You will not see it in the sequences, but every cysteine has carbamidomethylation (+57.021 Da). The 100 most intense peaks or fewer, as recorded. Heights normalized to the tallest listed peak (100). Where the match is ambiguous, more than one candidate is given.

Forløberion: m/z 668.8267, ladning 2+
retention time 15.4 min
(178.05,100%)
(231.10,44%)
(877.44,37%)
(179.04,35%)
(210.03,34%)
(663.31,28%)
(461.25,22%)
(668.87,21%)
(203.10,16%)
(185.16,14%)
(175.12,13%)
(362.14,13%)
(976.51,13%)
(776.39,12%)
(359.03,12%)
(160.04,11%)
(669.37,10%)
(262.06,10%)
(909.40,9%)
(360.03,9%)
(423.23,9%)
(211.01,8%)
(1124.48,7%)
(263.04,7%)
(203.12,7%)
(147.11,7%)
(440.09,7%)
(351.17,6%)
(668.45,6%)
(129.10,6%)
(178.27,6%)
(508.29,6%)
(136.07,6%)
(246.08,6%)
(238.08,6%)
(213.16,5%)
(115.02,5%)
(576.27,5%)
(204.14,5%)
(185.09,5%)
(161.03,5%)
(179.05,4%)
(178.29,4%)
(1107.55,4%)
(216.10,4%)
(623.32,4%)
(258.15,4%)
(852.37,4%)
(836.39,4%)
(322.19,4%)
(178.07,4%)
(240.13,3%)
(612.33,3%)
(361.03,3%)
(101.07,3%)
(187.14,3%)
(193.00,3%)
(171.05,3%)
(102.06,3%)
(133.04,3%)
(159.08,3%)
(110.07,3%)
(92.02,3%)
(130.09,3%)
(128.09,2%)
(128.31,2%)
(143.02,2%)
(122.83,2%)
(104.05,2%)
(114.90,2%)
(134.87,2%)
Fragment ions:
y1	175.12
y2	322.19
y4	508.29
y5	623.32
y7	852.37
y8	909.40
y10	1124.48
b2	213.16
a2	185.16
immonium Q	101.07
Best match: VISQGNDDSVFR, medium

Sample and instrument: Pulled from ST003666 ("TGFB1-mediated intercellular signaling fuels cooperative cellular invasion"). The sample derives from Homo sapiens. Recorded for this sample: material: conditioned medium; strain: follower subpopulation. Protease for the digest: trypsin. The spectra come from Thermo Orbitrap Fusion Lumos Tribrid, and fragmentation was by HCD.